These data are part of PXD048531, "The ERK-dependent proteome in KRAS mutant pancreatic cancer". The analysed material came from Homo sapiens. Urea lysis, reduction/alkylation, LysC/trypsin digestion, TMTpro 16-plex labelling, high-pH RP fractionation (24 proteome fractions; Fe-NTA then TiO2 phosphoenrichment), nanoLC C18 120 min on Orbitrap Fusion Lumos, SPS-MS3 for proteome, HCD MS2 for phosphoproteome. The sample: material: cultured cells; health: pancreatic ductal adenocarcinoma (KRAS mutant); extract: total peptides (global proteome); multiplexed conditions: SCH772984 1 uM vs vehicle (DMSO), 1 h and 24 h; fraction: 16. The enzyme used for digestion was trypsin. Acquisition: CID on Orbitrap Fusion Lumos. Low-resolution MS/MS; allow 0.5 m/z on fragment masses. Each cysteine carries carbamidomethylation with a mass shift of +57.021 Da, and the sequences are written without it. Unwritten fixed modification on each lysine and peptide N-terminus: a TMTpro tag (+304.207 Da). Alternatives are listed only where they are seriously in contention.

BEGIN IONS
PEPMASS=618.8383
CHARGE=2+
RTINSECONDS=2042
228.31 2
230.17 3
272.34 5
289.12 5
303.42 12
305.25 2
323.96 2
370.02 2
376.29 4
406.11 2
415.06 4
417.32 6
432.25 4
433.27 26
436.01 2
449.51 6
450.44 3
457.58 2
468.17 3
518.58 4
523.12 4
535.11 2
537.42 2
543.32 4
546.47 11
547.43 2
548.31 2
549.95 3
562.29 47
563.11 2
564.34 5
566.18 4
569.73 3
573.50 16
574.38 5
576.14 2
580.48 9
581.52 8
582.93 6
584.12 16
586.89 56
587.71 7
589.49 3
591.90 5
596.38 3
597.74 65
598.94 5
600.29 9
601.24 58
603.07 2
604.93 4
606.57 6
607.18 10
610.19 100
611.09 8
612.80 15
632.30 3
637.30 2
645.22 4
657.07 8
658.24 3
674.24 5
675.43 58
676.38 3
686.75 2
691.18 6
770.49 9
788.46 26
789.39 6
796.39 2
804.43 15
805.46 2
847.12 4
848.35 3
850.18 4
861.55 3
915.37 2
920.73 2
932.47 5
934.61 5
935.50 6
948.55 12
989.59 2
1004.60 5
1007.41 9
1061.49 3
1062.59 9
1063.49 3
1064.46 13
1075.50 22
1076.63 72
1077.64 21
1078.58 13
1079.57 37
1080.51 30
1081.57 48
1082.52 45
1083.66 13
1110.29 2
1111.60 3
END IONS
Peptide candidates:
1. QIEICNR, probability 99%
PTMs: only the fixed ones
Calculated mass: 1235.6617 Da
Precursor mass error: +0.3 ppm
Intensity explained: 29%
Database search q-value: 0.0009
Species: Homo sapiens
Neutral mass: 1235.662 Da
Stretches of unproven order: none
Ions assigned: 610.19 (precursor-H2O²⁺); 675.43 (b(3)); 562.29 (y(4)); 433.27 (b(1)); 788.46 (b(4)); 804.43 (y(6)); 948.55 (b(5)); 546.47 (b(2)); 1062.59 (b(6)); 770.49 (b(4)-H2O); 789.39 (b(4)+i); 289.12 (y(2)); 676.38 (b(3)+i); 1063.49 (b(6)+i); 563.11 (y(4)+i); 805.46 (y(6)+i); 547.43 (b(2)+i)